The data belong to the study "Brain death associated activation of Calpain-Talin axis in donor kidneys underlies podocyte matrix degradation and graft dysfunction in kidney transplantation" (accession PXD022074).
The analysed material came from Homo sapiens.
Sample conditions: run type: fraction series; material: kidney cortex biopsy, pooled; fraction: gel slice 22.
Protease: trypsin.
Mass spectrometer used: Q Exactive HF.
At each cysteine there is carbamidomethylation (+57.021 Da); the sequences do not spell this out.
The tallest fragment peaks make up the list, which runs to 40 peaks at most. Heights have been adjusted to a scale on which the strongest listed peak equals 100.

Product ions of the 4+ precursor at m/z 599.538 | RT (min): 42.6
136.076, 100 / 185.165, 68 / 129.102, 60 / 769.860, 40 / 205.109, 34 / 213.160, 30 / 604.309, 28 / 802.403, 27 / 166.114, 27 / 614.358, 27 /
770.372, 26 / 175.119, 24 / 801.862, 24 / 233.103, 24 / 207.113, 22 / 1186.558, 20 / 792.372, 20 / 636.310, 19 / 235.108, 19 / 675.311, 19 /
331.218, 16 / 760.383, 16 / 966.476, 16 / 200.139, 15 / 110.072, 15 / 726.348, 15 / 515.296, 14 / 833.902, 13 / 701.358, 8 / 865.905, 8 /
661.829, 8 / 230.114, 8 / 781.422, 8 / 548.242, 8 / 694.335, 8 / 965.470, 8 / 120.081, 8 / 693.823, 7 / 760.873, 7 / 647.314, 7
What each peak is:
- y_1, 175.119
- y_2, 331.218
- y_2^2, 166.114
- y_11^2, 693.823
- y_13^2, 801.862
- y_14^2, 865.905
- y_11-CH4SO^2, 661.829
- y_13-CH4SO^2, 769.860
- b_2-H2O, 233.103
- b_5-H2O, 548.242
- b_6-H2O, 647.314
- H immonium, 110.072
- F immonium, 120.081
- Y immonium, 136.076
Possible peptides: {"[Acetyl]-AHESVVKSEDFSLPAYM[Oxidation]DRR": 0.35}
Precursor neutral mass: 2394.123 Da